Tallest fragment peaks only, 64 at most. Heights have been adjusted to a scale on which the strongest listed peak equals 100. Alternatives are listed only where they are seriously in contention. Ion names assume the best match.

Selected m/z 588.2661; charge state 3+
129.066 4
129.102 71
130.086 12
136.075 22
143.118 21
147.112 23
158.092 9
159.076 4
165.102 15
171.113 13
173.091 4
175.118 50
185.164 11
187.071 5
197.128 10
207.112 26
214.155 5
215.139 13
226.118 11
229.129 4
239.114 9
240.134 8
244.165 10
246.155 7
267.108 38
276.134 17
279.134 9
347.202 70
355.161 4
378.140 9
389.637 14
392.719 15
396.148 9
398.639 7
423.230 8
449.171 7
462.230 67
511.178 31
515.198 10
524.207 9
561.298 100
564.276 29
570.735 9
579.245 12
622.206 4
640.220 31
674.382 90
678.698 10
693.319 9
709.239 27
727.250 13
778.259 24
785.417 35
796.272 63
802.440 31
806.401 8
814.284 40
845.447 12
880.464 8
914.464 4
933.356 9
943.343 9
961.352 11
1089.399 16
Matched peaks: 175.12 y1, 246.16 y2, 347.20 y3, 462.23 y4, 561.30 y5, 674.38 y6, 802.44 y7, 267.11 b2, 396.15 b3, 511.18 b4, 640.22 b5, 727.25 b6, 814.28 b7, 961.35 b8, 158.09 y1-NH3, 229.13 y2-NH3, 165.10 y3-H2O++, 785.42 y7-NH3, 392.72 y7-H2O++, 378.14 b3-H2O, 622.21 b5-H2O, 709.24 b6-H2O, 796.27 b7-H2O, 398.64 b7-H2O++, 943.34 b8-H2O, 239.11 a2, 933.36 a8, 173.09 internal TA, 276.13 internal FQ
Peptide candidates:
#1 HEEDESSFQLVDTAR | 99%
Modified residues: none | Formula: C73H111N21O30 | Calculated monoisotopic mass: 1761.7806 Da | Mass error: -2.3 ppm | Bonds covered: 13 of 14 | Protein: Eukaryotic translation initiation factor 3 subunit D (EIF3D, O15371) | Location: 73-87 | Protein's organism: Homo sapiens | Measured neutral mass: 1761.776 Da | Order taken from the database: H1-E2

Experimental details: Taxonomy: Homo sapiens. Recorded for this sample: clinical group: rheumatoid arthritis; material: CD4+ T cells; method: LC-MS/MS Q Exactive. Peptides were fragmented with HCD.